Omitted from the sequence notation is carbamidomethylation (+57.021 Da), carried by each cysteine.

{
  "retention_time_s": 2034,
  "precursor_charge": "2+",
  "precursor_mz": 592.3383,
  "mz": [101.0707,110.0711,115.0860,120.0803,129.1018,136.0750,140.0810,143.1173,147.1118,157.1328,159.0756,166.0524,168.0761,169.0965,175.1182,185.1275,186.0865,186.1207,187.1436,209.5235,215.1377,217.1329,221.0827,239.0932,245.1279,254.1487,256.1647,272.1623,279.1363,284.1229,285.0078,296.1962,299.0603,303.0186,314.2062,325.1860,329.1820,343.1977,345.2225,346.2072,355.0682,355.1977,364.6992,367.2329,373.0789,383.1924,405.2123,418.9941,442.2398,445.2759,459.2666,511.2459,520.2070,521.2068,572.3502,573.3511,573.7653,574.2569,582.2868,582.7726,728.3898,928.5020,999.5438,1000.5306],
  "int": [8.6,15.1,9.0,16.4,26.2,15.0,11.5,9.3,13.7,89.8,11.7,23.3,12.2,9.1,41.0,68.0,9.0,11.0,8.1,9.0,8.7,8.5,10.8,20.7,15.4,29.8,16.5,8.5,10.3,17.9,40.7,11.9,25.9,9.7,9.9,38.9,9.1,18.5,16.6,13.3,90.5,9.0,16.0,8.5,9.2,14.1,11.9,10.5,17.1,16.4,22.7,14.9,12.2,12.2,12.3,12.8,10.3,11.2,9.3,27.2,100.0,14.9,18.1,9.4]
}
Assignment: AIASLPADVQAK, 0.99
Modifications: none
Precursor mass error: +1.0 ppm
Explained intensity: 42%
Bonds covered: 7 of 11
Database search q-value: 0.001
Annotation: [(147.11, "y1"), (346.21, "y3"), (445.28, "y4"), (728.39, "y7"), (364.70, "y7^2"), (928.50, "y9"), (999.54, "y10"), (185.13, "b2"), (256.16, "b3"), (343.20, "b4"), (129.10, "y1-H2O"), (329.18, "y3-NH3"), (325.19, "b4-H2O"), (157.13, "a2"), (284.12, "PAD internal"), (383.19, "PADV internal"), (511.25, "PADVQ internal"), (582.29, "PADVQA internal"), (101.07, "immonium Q")]

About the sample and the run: The sample was digested using trypsin. Instrument used: Q Exactive HF-X.